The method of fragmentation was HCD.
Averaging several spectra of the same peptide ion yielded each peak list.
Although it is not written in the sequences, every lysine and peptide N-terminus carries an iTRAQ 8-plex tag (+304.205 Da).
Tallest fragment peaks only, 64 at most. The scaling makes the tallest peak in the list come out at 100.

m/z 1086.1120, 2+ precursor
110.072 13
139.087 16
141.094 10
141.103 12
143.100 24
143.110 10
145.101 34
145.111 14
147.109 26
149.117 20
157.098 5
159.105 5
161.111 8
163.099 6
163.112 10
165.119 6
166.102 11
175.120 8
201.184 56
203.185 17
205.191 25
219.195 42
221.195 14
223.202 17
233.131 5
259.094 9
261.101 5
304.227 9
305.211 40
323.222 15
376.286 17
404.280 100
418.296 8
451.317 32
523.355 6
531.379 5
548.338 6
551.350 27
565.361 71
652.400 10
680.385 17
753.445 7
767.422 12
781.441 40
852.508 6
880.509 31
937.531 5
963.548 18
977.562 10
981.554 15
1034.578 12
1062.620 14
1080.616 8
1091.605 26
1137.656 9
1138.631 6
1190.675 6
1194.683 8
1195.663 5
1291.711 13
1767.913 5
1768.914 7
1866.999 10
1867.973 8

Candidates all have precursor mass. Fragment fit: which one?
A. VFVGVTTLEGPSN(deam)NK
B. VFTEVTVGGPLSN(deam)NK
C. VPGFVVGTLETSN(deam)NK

Choose B, VFTEVTVGGPLSN(deam)NK. Matched b and y ions: 7 for A, 19 for B and 6 for C.

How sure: confident, 99%
Peak identities:
m/z 451.317: y1
m/z 565.361: y2
m/z 680.385: y3
m/z 767.422: y4
m/z 977.562: y6
m/z 1034.578: y7
m/z 1091.605: y8
m/z 1190.675: y9
m/z 1767.913: y14
m/z 404.280: b1
m/z 551.350: b2
m/z 652.400: b3
m/z 781.441: b4
m/z 880.509: b5
m/z 981.554: b6
m/z 1080.616: b7
m/z 1137.656: b8
m/z 1194.683: b9
m/z 1291.711: b10
m/z 548.338: y2-NH3
m/z 963.548: b6-H2O
m/z 1062.620: b7-H2O
m/z 376.286: a1
m/z 523.355: a2
m/z 753.445: a4
m/z 852.508: a5
m/z 157.098: internal VG
m/z 305.211: whole tag
m/z 1768.914: y14 isotope